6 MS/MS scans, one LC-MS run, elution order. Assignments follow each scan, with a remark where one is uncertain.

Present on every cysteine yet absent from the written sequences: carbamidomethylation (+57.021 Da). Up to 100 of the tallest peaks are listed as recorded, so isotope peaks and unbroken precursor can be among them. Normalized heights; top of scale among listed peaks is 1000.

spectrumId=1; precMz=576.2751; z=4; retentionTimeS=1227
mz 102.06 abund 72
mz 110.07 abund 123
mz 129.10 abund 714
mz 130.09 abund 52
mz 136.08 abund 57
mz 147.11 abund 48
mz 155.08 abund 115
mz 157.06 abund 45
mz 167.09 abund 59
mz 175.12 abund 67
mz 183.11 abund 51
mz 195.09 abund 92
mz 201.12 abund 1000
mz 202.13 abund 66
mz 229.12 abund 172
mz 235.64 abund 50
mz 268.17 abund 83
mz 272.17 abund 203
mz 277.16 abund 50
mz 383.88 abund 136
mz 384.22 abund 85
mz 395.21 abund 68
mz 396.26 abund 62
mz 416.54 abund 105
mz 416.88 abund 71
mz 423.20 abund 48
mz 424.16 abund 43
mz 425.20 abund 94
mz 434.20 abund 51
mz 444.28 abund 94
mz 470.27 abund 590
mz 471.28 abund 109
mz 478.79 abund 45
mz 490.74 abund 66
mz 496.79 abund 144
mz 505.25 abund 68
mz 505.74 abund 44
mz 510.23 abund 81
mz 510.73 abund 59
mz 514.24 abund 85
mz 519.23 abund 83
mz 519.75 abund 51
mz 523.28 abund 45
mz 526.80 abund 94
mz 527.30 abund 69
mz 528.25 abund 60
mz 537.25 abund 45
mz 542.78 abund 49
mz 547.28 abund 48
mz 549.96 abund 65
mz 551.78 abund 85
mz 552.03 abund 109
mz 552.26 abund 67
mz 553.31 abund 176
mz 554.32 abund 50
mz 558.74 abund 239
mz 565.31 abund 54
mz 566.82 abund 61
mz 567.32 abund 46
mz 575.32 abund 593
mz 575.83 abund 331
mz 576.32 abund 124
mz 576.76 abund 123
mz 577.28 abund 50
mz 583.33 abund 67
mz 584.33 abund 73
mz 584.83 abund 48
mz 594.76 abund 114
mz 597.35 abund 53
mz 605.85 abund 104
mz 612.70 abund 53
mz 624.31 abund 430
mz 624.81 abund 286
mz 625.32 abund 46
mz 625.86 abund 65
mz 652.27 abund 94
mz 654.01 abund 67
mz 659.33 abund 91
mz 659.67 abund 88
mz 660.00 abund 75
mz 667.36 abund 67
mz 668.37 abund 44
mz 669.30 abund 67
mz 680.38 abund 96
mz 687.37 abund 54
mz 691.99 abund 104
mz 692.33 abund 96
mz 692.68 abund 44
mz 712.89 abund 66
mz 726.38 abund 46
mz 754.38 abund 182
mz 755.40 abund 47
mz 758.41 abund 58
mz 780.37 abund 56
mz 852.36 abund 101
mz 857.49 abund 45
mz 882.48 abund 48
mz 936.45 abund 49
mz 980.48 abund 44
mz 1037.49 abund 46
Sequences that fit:
#1 DLGHNDKSSTPGLKSNT(ph)PTPR (very strong, 98%)
Calculated mass: 2301.0751 Da
Precursor mass error: -1.6 ppm
Bond coverage: 13 of 20
Residues whose order the peaks leave open: D1-L2, G3-H4, S9-T10, P11-G12, S15-T17, P18-T19
Fragment assignments: 110.07 is H immonium, 155.08 is int. PG, 167.09 is int. GH-CO, 175.12 is y1, 195.09 is int. GH, 201.12 is a2, 202.13 is a2 iso1, 229.12 is b2, 235.64 is y4++, 268.17 is int. PGL, 272.17 is y2, 277.16 is y5-H3PO4++, 395.21 is a4, 396.26 is int. PGLK, 416.54 is y11+++, 423.20 is b4, 424.16 is int. GHND, 425.20 is b8-H2O++, 434.20 is b8++, 470.27 is y4, 471.28 is y4 iso1, 490.74 is y8++, 519.23 is b5-H2O, 526.80 is y10-H3PO4++, 527.30 is y10-H3PO4++ iso1, 528.25 is b10++, 537.25 is b5, 547.28 is y9++, 551.78 is prec-H3PO4++++, 552.03 is prec-H3PO4++++ iso1, 553.31 is y5-H3PO4, 554.32 is y5-H3PO4 iso1, 624.31 is y11++, 624.81 is y11++ iso1, 625.86 is y12-H3PO4++, 652.27 is b6, 667.36 is y6-H3PO4, 668.37 is y6-H3PO4 iso1, 691.99 is y19+++, 692.33 is y19+++ iso1, 712.89 is y14-H3PO4++, 754.38 is y7-H3PO4, 780.37 is b7, 852.36 is y7, 882.48 is y8-H3PO4, 1037.49 is y19++

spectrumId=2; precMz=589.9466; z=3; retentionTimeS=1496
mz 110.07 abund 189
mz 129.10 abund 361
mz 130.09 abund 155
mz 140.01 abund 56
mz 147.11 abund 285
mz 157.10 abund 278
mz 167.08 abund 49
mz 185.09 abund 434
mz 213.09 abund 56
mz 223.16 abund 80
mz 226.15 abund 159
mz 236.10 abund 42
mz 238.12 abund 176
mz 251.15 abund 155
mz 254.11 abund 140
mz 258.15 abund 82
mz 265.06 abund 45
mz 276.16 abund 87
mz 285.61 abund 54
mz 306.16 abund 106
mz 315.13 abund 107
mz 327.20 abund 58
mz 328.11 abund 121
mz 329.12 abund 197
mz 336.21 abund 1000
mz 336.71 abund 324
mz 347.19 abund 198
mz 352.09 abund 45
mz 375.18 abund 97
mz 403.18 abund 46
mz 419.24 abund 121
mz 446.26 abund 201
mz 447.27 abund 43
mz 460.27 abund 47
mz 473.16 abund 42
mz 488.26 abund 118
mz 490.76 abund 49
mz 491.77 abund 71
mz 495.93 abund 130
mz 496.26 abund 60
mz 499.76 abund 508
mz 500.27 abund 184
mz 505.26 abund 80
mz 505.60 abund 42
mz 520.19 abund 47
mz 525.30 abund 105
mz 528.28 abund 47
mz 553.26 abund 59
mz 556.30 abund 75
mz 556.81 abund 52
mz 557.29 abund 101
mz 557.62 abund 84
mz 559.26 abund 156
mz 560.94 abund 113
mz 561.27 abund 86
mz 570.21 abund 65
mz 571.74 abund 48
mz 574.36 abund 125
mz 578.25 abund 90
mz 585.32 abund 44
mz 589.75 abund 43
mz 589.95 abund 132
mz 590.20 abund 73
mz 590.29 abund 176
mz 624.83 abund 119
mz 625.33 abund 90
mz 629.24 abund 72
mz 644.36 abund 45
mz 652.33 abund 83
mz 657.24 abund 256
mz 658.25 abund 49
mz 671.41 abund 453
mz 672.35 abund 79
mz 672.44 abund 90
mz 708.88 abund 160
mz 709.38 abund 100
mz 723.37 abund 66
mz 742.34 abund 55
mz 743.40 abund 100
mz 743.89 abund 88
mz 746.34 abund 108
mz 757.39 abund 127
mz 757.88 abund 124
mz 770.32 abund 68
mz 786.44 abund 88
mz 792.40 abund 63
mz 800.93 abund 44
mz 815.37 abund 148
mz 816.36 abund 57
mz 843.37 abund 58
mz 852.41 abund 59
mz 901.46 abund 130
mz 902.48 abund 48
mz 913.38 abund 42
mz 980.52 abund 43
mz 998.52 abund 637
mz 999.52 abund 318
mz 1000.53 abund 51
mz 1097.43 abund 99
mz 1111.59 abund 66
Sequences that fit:
#1 SPS(ph)PAHLPDDPKVAEK (moderate, 70%)
#2 S(ph)PSPAHLPDDPKVAEK (very weak, 25%)
The site of the modification is ambiguous.
Fragment assignments (first sequence): 110.07 is H immonium, 129.10 is y1-H2O, 130.09 is y1-NH3, 147.11 is y1, 157.10 is a2, 167.08 is b2-H2O, 185.09 is b2, 213.09 is int. PD, 223.16 is int. HL-CO, 226.15 is int. PK, 251.15 is int. HL, 254.11 is b3-H3PO4, 258.15 is y2-H2O, 265.06 is int. PS(ph), 276.16 is y2, 306.16 is int. PAH, 327.20 is y6-H2O++, 328.11 is int. PDD, 329.12 is b6++, 336.21 is y6++, 336.71 is y6++ iso1, 347.19 is y3, 352.09 is b3, 419.24 is int. PAHL, 446.26 is y4, 499.76 is y9++, 500.27 is y9++ iso1, 525.30 is int. PKVAE, 553.26 is int. PDDPK, 556.30 is y10++, 557.29 is prec-H3PO4+++, 557.62 is prec-H3PO4+++ iso1, 559.26 is b6-H3PO4, 560.94 is y15+++, 561.27 is y15+++ iso1, 570.21 is int. PS(ph)PAH, 574.36 is y5, 589.95 is prec+++, 624.83 is y11++, 625.33 is y11++ iso1, 629.24 is a6, 652.33 is int. PDDPKV, 657.24 is b6, 671.41 is y6, 672.35 is b7-H3PO4, 708.88 is y13++, 709.38 is y13++ iso1, 743.40 is y14-H3PO4++, 770.32 is b7, 786.44 is y7, 901.46 is y8, 998.52 is y9, 999.52 is y9 iso1, 1000.53 is y9 iso2, 1097.43 is b10, 1111.59 is y10

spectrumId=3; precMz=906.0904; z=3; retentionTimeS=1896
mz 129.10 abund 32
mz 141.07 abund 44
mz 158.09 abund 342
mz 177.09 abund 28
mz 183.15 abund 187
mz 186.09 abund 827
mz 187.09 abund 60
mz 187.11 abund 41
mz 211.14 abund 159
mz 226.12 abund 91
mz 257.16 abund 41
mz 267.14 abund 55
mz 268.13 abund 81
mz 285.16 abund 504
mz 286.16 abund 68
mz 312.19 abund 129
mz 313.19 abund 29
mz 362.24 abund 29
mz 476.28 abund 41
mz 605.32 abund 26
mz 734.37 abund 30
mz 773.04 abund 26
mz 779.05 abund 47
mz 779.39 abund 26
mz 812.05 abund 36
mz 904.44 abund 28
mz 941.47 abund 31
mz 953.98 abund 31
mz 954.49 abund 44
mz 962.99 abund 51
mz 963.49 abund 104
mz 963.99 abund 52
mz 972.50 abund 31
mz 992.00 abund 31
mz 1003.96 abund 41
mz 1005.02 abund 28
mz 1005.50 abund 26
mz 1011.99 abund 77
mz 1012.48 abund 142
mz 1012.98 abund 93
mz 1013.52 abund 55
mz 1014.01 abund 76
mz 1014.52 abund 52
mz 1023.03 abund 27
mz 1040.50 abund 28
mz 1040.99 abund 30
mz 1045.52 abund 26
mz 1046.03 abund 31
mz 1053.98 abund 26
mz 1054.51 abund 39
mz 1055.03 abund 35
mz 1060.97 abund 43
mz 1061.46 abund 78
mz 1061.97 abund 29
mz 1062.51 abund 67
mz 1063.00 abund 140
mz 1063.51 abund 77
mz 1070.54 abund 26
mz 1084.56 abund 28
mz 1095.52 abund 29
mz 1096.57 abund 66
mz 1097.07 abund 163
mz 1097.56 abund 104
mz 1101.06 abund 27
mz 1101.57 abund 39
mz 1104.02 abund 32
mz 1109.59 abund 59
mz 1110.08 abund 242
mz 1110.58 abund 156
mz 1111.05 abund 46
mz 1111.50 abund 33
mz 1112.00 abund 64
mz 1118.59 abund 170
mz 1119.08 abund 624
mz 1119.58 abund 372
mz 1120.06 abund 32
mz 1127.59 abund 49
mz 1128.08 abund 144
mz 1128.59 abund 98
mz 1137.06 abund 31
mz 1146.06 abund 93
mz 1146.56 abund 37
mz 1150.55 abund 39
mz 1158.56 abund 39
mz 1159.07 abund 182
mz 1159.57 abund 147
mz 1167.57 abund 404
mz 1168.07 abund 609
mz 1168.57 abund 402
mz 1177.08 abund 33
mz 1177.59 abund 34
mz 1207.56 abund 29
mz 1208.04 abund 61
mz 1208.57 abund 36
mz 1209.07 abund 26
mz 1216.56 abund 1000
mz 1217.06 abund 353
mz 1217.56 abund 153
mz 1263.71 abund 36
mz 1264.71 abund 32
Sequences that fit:
#1 NAVPITPTLNREQLS(ph)TS(ph)EENSKK (moderate, 65%)
#2 NAVPITPTLNREQLS(ph)T(ph)SEENSKK (very weak, 20%)
#3 NAVPITPT(ph)LNREQLSTS(ph)EENSKK (very weak, 5%)
The site of the modification is ambiguous.
Fragment assignments (first sequence): 129.10 is y1-H2O, 158.09 is a2, 183.15 is int. PI-CO, 186.09 is b2, 187.09 is b2 iso1, 211.14 is int. PI, 257.16 is a3, 267.14 is b3-H2O, 268.13 is b3-NH3, 285.16 is b3, 286.16 is b3 iso1, 312.19 is int. PIT, 313.19 is int. PIT iso1, 362.24 is y3, 476.28 is y4, 605.32 is y5, 734.37 is y6, 904.44 is y8-H3PO4, 1011.99 is y17-H3PO4++, 1060.97 is y17++, 1061.46 is y17++ iso1, 1061.97 is y17++ iso2, 1062.51 is y18-H3PO4++, 1111.50 is y18++, 1112.00 is b19-H2O++, 1167.57 is y20-H3PO4++, 1168.07 is y20-H3PO4++ iso1, 1168.57 is y20-H3PO4++ iso2, 1207.56 is y20-H2O++, 1208.04 is y20-NH3++, 1216.56 is y20++, 1217.06 is y20++ iso1, 1217.56 is y20++ iso2

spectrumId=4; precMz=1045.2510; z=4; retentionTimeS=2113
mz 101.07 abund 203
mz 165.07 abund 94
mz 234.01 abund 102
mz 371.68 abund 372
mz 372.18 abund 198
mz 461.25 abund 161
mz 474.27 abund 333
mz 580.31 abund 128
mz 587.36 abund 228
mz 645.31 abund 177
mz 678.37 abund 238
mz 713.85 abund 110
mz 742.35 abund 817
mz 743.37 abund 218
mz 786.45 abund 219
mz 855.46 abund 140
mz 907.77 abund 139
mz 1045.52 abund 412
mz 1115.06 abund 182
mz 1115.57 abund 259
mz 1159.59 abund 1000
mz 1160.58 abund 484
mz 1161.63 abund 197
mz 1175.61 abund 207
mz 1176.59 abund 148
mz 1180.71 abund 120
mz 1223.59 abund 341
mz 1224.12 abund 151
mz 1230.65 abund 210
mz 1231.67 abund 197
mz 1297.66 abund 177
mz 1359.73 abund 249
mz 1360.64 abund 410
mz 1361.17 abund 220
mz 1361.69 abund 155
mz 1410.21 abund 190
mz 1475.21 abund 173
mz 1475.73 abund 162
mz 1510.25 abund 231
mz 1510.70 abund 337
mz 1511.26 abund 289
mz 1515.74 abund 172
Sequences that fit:
#1 VSKVDTGVILEEGELKDDGEDSEM(ox)QVEAPSDSSVIAQQK (weak, 60%)
Fragment assignments: 101.07 is Q immonium, 372.18 is int. LEE, 474.27 is y4, 580.31 is y11++, 587.36 is y5, 786.45 is b8, 1115.06 is b21++, 1115.57 is b21++ iso1, 1230.65 is y12, 1360.64 is b25++

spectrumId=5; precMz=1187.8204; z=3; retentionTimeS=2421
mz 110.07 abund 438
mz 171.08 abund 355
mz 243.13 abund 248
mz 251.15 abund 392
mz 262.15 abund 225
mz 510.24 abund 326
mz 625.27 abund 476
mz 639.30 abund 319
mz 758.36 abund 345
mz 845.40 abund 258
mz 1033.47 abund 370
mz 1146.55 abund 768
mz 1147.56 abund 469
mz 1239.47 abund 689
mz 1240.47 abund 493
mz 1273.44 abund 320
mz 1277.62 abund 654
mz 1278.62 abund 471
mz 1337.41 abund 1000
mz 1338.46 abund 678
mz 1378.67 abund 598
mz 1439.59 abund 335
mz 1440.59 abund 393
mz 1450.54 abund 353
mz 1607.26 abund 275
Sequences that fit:
#1 HLAGYESSSTLMTSELESTSLGDS(ph)DEEDTM(ox)SR (strong, 85%)
Calculated mass: 3560.4332 Da
Precursor mass error: +1.7 ppm
Bond coverage: 11 of 31
Residues whose order the peaks leave open: H1-L2, A3-S7, S8-T10, S14-S20, G22-E27, T29-M30, S31-R32
Fragment assignments: 110.07 is H immonium, 243.13 is int. EL, 251.15 is b2, 262.15 is y2, 510.24 is y4, 625.27 is y5, 639.30 is b12++, 758.36 is b7, 845.40 is b16-H2O++, 1033.47 is b10, 1146.55 is b11, 1147.56 is b11 iso1, 1239.47 is y11-H3PO4, 1240.47 is y11-H3PO4 iso1, 1277.62 is b12, 1278.62 is b12 iso1, 1337.41 is y11, 1378.67 is b13, 1439.59 is y13-H3PO4, 1440.59 is y13-H3PO4 iso1, 1450.54 is y12

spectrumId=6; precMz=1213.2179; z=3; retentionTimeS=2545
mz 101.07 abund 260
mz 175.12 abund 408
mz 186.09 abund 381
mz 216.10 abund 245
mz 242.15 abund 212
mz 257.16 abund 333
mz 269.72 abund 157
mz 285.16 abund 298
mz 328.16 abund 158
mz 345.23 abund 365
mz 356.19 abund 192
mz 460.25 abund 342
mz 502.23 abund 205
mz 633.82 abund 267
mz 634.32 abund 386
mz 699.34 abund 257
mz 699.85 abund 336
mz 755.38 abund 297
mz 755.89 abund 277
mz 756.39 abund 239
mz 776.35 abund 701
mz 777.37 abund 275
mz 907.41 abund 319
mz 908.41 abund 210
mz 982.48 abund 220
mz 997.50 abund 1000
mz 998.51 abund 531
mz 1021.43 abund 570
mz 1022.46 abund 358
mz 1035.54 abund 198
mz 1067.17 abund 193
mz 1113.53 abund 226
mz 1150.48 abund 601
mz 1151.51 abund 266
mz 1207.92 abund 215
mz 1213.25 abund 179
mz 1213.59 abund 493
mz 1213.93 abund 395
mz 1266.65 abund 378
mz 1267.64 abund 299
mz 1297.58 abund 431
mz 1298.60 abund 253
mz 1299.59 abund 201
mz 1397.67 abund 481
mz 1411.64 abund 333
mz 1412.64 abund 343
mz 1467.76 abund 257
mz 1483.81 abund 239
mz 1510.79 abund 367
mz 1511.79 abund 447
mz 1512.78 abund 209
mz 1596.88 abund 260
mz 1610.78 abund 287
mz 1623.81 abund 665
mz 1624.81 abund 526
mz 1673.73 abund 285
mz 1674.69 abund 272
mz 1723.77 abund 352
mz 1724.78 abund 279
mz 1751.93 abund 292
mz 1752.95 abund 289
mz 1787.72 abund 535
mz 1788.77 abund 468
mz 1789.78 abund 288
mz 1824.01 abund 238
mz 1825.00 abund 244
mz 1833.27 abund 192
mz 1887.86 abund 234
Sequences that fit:
#1 GGAVAADGRIEPGDMLLQVNDM(ox)NFENMSNDDAVR (strong, 90%)
Calculated mass: 3636.6243 Da
Precursor mass error: +2.1 ppm
Bond coverage: 17 of 33
Residues whose order the peaks leave open: G1-A3, A6-R9, I10-E11, P12-D14, Q18-V19, N20-N23, S28-D30, A32-V33
Fragment assignments: 101.07 is Q immonium, 175.12 is y1, 186.09 is b3, 242.15 is int. LQ, 257.16 is y2-NH3, 285.16 is b4, 345.23 is y3, 356.19 is b5, 460.25 is y4, 502.23 is y9-H2O++, 633.82 is b14++, 634.32 is b14++ iso1, 699.34 is b15++, 755.38 is b9, 756.39 is b9 iso1, 776.35 is y7, 907.41 is y8, 997.50 is b11, 998.51 is b11 iso1, 1021.43 is y9, 1150.48 is y10, 1297.58 is y11, 1397.67 is b15, 1623.81 is b17, 1624.81 is b17 iso1, 1673.73 is b32-H2O++, 1723.77 is b33-NH3++, 1787.72 is y15

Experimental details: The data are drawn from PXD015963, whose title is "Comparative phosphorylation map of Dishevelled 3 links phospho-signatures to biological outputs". The sample derives from Homo sapiens. Sample details: strain: HEK293T; material: cells, anti-FLAG immunoprecipitate (DVL3 gel band); genotype: FLAG-DVL3 overexpression; treatment: CK2α co-expression; extract: TiO2 phosphopeptide enrichment. Digest: trypsin. Run on LTQ Orbitrap Elite, fragmented with HCD.